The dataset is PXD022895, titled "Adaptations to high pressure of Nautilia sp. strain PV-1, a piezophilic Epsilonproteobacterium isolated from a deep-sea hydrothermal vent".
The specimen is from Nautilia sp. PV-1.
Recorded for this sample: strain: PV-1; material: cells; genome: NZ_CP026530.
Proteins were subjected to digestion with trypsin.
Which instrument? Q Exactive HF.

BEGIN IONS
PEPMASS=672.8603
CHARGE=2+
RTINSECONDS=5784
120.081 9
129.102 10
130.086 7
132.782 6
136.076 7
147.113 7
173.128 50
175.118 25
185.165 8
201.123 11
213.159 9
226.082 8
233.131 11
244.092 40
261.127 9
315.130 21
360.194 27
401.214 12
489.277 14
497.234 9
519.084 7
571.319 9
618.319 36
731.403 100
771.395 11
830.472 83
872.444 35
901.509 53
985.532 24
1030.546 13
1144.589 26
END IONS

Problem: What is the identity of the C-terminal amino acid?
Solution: Arginine, written R.

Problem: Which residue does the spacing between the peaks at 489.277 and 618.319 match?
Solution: The distance between the peaks is 129.042, which fits the residue mass of glutamate (E), 129.043.

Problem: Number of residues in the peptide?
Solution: Peptide length = 13 residues.

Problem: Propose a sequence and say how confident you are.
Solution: SINEAVIEAAATR (prob. 0.99)

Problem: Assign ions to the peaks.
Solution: 173.13 -> a_2, 175.12 -> y_1, 201.12 -> b_2, 226.08 -> internal NE-H2O, 244.09 -> internal NE, 315.13 -> internal NEA, 401.21 -> y_4-NH3, 489.28 -> y_5, 497.23 -> b_5-H2O, 618.32 -> y_6, 731.40 -> y_7, 830.47 -> y_8, 901.51 -> y_9, 1030.55 -> y_10, 1144.59 -> y_11
Probable second peptide in the scan: VIM[Oxidation]ITAEGIPER, charge 2, m/z 672.86; its peaks: 213.16 -> b_2, 360.19 -> b_3, 571.32 -> y_5, 771.40 -> y_7, 872.44 -> y_8, 985.53 -> y_9